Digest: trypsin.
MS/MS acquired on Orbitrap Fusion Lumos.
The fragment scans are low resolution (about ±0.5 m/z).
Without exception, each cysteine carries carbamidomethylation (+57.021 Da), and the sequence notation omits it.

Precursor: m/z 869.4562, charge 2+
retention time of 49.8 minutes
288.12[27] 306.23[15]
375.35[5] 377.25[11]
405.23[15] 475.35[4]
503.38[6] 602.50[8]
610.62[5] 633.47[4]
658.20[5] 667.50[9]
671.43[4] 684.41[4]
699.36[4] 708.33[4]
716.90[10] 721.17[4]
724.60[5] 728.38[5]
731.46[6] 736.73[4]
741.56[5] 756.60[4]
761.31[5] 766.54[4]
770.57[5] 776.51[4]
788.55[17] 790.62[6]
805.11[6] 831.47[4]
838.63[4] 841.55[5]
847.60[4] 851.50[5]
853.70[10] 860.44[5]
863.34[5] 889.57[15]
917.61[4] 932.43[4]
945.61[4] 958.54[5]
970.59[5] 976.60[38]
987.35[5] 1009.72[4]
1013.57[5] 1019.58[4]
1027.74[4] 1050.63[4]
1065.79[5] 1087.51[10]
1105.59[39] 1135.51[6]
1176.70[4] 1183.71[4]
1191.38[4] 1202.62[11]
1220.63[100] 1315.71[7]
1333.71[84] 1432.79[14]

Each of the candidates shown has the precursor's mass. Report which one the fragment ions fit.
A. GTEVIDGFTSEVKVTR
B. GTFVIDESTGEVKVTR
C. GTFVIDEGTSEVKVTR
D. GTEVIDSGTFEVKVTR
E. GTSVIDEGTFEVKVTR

Option B: GTFVIDESTGEVKVTR. b and y ions with a match: 6 for A, 18 for B, 16 for C, 7 for D and 6 for E.

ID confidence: secure
Fragment ions:
b3-H2O 288.12
b3 306.23
y3 375.35
a4 377.25
b4 405.23
y4 503.38
y5 602.50
b6 633.47
y12 2+ 667.50
y13 2+ 716.90
y6 731.46
y7-H2O 770.57
y7 788.55
y14 2+ 790.62
b8-H2O 831.47
prec-H2O 2+ 860.44
y8 889.57
b9-H2O 932.43
y9-H2O 958.54
y9 976.60
y10-H2O 1087.51
y10 1105.59
y11-H2O 1202.62
y11 1220.63
y12-H2O 1315.71
y12 1333.71
y13 1432.79